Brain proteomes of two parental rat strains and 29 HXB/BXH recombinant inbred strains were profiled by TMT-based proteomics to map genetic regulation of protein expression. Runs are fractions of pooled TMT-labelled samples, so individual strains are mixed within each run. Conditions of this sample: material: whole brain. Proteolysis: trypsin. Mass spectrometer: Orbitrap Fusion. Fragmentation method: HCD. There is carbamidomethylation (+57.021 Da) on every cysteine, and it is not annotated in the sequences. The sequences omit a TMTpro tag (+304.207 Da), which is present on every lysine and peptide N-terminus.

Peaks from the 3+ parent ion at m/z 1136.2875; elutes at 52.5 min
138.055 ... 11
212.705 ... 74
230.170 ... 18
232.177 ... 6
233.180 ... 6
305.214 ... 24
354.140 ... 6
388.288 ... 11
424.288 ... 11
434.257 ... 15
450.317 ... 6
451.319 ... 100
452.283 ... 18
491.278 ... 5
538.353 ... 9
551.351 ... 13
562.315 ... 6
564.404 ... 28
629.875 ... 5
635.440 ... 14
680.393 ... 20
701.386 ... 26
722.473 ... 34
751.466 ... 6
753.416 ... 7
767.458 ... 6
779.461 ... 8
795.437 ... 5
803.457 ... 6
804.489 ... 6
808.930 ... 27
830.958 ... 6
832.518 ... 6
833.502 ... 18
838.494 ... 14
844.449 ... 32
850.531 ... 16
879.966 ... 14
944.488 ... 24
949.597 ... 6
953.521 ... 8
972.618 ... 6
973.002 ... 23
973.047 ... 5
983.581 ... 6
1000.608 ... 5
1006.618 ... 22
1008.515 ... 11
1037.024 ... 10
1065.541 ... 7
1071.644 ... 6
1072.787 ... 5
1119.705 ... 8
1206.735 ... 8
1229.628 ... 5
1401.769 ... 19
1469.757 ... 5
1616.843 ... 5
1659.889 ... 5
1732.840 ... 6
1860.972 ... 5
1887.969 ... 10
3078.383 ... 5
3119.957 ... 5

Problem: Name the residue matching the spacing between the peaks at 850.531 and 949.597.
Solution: Subtraction gives 99.066, which matches the residue mass of valine (V) (99.068).

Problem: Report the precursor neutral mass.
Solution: M = (m/z − 1.00728) × 3 = 3405.841 Da.

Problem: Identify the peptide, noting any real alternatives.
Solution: ELTRPVASQDSQAAEGAGGASLGVQSALK
Confidence: 99%
Also possible: -

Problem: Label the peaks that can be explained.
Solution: 305.214 whole tag | 434.257 b(1) | 451.319 y(1) | 551.351 y(8)-H2O²⁺ | 564.404 y(2) | 635.440 y(3) | 701.386 b(10)²⁺ | 722.473 y(4) | 804.489 b(4) | 808.930 b(12)²⁺ | 832.518 y(5)-H2O | 833.502 y(5)-NH3 | 844.449 b(13)²⁺ | 850.531 y(5) | 879.966 b(14)²⁺ | 944.488 b(15)²⁺ | 949.597 y(6) | 972.618 a(6) | 973.002 b(16)²⁺ | 983.581 b(6)-NH3 | 1000.608 b(6) | 1006.618 y(7) | 1008.515 b(17)²⁺ | 1037.024 b(18)²⁺ | 1065.541 b(19)²⁺ | 1071.644 b(7) | 1119.705 y(8) | 1206.735 y(9) | 1229.628 b(23)²⁺ | 1401.769 b(10) | 1469.757 b(28)-H2O²⁺ | 1616.843 b(12) | 1887.969 b(15)

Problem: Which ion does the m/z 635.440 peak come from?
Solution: The ion y(3) accounts for m/z 635.440: the last 3 residues (ALK), charge 1+.

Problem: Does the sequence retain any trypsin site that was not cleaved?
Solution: Zero missed sites.